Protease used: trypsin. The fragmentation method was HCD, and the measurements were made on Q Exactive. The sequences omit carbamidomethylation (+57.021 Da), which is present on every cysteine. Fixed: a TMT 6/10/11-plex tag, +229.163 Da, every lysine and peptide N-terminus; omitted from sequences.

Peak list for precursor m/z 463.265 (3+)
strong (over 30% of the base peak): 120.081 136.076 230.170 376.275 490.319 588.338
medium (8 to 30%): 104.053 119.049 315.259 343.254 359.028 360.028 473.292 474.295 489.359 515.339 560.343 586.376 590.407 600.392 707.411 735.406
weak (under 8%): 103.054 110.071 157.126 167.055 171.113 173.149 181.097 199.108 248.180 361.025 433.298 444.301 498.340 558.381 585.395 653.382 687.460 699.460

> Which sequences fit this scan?
1. LMNFYNK 0.98

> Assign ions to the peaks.
y1+ 376.275
y2+ 490.319
y3+ 653.382
b1+ 343.254
b2+ 474.295
b3+ 588.338
b4+ 735.406
y2-NH3+ 473.292
a1+ 315.259
a3+ 560.343
a4+ 707.411
immonium M 104.053
immonium F 120.081
immonium Y 136.076
tag ion 230.170

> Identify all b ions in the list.
b1, b2, b3 and b4.

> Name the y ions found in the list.
y1, y2 and y3.

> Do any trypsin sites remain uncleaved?
None.

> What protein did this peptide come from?
Apolipoprotein A-II (apoa2, I3KGV0), residues 54 to 60; number of other genes with the same peptide: 1.